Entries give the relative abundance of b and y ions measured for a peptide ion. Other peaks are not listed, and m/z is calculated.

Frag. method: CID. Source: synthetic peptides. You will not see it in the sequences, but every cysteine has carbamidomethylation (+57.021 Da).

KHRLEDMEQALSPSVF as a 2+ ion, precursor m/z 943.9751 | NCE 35
[
265.155  0.01 y2+
266.161  0.01 b2+
352.187  0.01 y3+
422.262  0.01 b3+
449.239  0.21 y4+
520.253  0.01 b8++
535.346  0.01 b4+
536.271  0.13 y5+
584.282  0.01 b9++
619.801  0.02 b10++
649.356  0.02 y6+
664.389  0.06 b5+
676.343  0.07 b11++
719.859  0.22 b12++
720.393  0.22 y7+
768.385  0.04 b13++
779.416  0.22 b6+
811.901  0.08 b14++
848.451  0.04 y8+
861.436  1.00 b15++
879.928  0.19 y15++
910.456  0.05 b7+
977.494  0.01 y9+
1039.499  0.11 b8+
1108.534  0.04 y10+
1167.557  0.10 b9+
1223.561  0.05 y11+
1238.595  0.12 b10+
1351.679  0.45 b11+
1352.604  0.18 y12+
1438.711  0.27 b12+
1465.688  0.01 y13+
1535.763  0.01 b13+
1621.789  0.03 y14+
1622.796  0.02 b14+
1721.864  0.01 b15+
1758.848  0.01 y15+
]

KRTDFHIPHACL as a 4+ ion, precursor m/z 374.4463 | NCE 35
[
129.422  0.01 b3+++
132.102  0.03 y1+
143.105  0.01 b2++
251.143  0.01 b4++
262.473  0.01 b6+++
283.146  0.01 y7+++
285.203  0.01 b2+
292.133  0.01 y2+
299.144  0.01 y5++
300.168  0.02 b7+++
324.677  0.01 b5++
332.169  0.01 y8+++
332.519  0.01 b8+++
355.686  0.02 y6++
363.170  0.24 y3+
378.205  0.01 b9+++
386.251  0.01 b3+
393.206  0.10 b6++
401.884  0.05 b10+++
404.194  0.01 y10+++
424.216  0.01 y7++
449.748  0.58 b7++
455.228  1.00 b11+++
497.750  0.01 y8++
498.275  0.01 b8++
500.229  0.01 y4+
501.278  0.02 b4+
555.263  0.01 y9++
566.804  0.01 b9++
597.281  0.03 y5+
602.323  0.02 b10++
605.787  0.01 y10++
648.346  0.01 b5+
683.838  0.01 y11++
710.365  0.01 y6+
898.489  0.01 b7+
]

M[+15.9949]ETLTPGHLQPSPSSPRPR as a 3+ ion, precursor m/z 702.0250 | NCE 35
[
263.166  0.01 y4++
272.172  0.01 y2+
277.085  0.06 b2+
306.682  0.01 y5++
350.198  0.01 y6++
378.133  0.05 b3+
398.725  0.05 y7++
428.273  0.01 y3+
442.203  0.01 b8++
442.241  0.01 y8++
490.767  0.20 y9++
525.326  0.01 y4+
554.797  0.04 y10++
562.774  0.02 b10++
592.265  0.07 b5+
611.300  0.05 b11++
611.339  0.05 y11++
612.358  0.02 y5+
654.816  0.02 b12++
679.868  0.08 y12++
699.390  0.01 y6+
703.343  0.01 b13++
746.339  0.01 b7+
756.905  1.00 y14++
790.375  0.01 b15++
796.442  0.05 y7+
807.429  0.45 y15++
863.971  0.45 y16++
883.398  0.02 b8+
883.474  0.02 y8+
914.495  0.67 y17++
916.952  0.03 b17++
965.478  0.01 b18++
979.016  0.06 y18++
980.527  0.05 y9+
996.482  0.05 b9+
1108.586  0.01 y10+
1124.541  0.06 b10+
1221.593  0.01 b11+
1221.670  0.01 y11+
1308.625  0.01 b12+
1358.729  0.01 y12+
1405.678  0.01 b13+
1492.710  0.01 b14+
]